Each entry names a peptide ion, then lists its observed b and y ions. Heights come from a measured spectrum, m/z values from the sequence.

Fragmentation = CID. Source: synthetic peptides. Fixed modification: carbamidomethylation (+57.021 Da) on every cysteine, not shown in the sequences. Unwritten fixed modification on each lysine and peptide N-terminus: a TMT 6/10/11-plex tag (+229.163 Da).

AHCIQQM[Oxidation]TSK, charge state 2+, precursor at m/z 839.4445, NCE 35
<pre>
376.276 <50> = y1
438.266 <100> = b2
463.308 <50> = y2
598.297 <50> = b3
689.344 <50> = y9++
711.381 <100> = b4
967.498 <50> = b6
</pre>

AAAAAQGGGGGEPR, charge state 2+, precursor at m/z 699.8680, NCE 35
<pre>
272.172 <50> = y2
301.207 <14> = b1
372.244 <22> = b2
443.282 <25> = b3
458.236 <1> = y4
514.319 <27> = b4
515.257 <6> = y5
549.768 <2> = y13++
572.279 <3> = y6
585.356 <22> = b5
629.300 <6> = y7
713.414 <18> = b6
770.436 <9> = b7
814.380 <12> = y9
827.457 <5> = b8
884.479 <4> = b9
885.417 <24> = y10
941.500 <5> = b10
956.454 <26> = y11
998.522 <7> = b11
1027.492 <24> = y12
1098.529 <30> = y13
1127.564 <100> = b12
1224.617 <5> = b13
</pre>

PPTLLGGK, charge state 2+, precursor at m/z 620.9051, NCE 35
<pre>
327.223 <3> = b1
376.276 <31> = y1
409.271 <2> = y6++
433.297 <20> = y2
457.797 <2> = y7++
490.319 <91> = y3
525.323 <19> = b3
603.403 <72> = y4
638.407 <44> = b4
716.487 <24> = y5
751.492 <56> = b5
808.513 <14> = b6
817.534 <14> = y6
865.534 <10> = b7
914.587 <100> = y7
</pre>

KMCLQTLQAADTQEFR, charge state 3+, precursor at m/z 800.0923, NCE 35
<pre>
294.218 <2> = b1++
322.187 <16> = y2
359.738 <5> = b2++
433.704 <1> = y7++
439.753 <16> = b3++
451.230 <3> = y3
496.295 <10> = b4++
533.252 <1> = y9++
579.289 <6> = y4
587.428 <6> = b1
589.794 <5> = y10++
610.848 <60> = b6++
667.390 <45> = b7++
680.336 <67> = y5
718.469 <7> = b2
731.420 <100> = b8++
760.889 <2> = y13++
766.938 <58> = b9++
795.363 <2> = y6
802.457 <2> = b10++
859.970 <67> = b11++
866.400 <35> = y7
878.499 <2> = b3
910.494 <6> = b12++
937.437 <49> = y8
974.523 <8> = b13++
991.583 <6> = b4
1039.045 <30> = b14++
1065.496 <33> = y9
1112.579 <14> = b15++
1119.642 <8> = b5
1178.580 <14> = y10
1220.690 <5> = b6
1279.628 <12> = y11
1333.774 <5> = b7
1407.686 <3> = y12
1461.832 <1> = b8
1520.770 <1> = y13
</pre>

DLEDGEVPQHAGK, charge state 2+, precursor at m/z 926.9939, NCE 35
<pre>
345.197 <7> = b1
376.276 <3> = y1
433.297 <15> = y2
458.281 <4> = b2
504.334 <15> = y3
576.322 <1> = y9++
587.324 <11> = b3
641.393 <14> = y4
702.351 <81> = b4
739.360 <1> = b12++
754.899 <6> = y12++
759.372 <4> = b5
769.452 <1> = y5
866.505 <100> = y6
888.415 <45> = b6
965.573 <18> = y7
987.483 <65> = b7
1084.536 <2> = b8
1094.616 <2> = y8
1151.637 <59> = y9
1212.595 <7> = b9
1266.664 <9> = y10
1349.653 <8> = b10
1395.707 <3> = y11
1420.691 <8> = b11
1477.712 <3> = b12
1508.791 <6> = y12
</pre>

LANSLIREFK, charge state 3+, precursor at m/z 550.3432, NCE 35
<pre>
188.642 <3> = y1++
343.254 <23> = b1
376.276 <57> = y1
404.748 <7> = y4++
414.291 <13> = b2
461.290 <10> = y5++
499.321 <70> = b7++
517.832 <7> = y6++
523.344 <90> = y2
528.334 <23> = b3
561.348 <10> = y7++
563.843 <20> = b8++
615.366 <67> = b4
618.369 <23> = y8++
637.377 <23> = b9++
652.387 <93> = y3
653.888 <100> = y9++
728.450 <93> = b5
841.534 <27> = b6
</pre>